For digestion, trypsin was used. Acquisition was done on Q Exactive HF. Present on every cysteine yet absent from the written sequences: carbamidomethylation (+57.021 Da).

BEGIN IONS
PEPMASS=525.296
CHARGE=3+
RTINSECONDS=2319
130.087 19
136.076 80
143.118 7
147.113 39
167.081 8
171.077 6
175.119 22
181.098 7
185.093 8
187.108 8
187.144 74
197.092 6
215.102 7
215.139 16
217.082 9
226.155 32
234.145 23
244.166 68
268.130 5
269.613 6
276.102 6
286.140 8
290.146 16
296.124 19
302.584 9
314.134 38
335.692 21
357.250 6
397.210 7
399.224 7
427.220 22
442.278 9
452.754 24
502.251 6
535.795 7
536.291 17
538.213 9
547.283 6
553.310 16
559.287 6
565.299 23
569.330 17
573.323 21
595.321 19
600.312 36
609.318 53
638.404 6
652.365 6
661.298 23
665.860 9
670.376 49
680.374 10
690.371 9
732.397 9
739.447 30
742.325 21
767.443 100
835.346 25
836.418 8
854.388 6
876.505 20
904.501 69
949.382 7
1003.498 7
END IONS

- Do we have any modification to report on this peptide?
  Modifications to report: none.

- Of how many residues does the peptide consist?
  Its length is 14 residues.

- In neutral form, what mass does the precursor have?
  1572.866 Da, i.e. (m/z − 1.00728) × 3.

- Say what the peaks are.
  - y1 +K, 147.11
- y2 +P, 244.17
- y3 +L, 357.25
- y5 +SE, 573.32
- y6 +P, 670.38
- y6^2, 335.69
- y12^2, 680.37
- b2 +TI, 215.14
- b4 +AR, 442.28
- b6 +PV, 638.40
- b7 +E, 767.44
- b8 +H, 904.50
- b8^2, 452.75
- b11^2 +PSE, 609.32
- b12^2 +L, 665.86
- y1-NH3, 130.09
- y6-H2O, 652.37
- b10-H2O^2, 535.80
- b11-H2O^2, 600.31
- a2, 187.14
- a7, 739.45
- a8, 876.51
- internal PS-H2O, 167.08
- internal PS, 185.09
- internal SE, 217.08
- internal PSE-H2O, 296.12
- internal PSE, 314.13
- internal PSEL, 427.22

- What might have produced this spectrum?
  TIARPVEHPSELPK
Certainty: 99%
Further peaks fit a co-eluting peptide: KPTIEYTSEEYSK (3+, m/z 525.59): b2 226.16, y2 234.15, y3 397.21, b5 569.33, b6 732.40, y6 742.33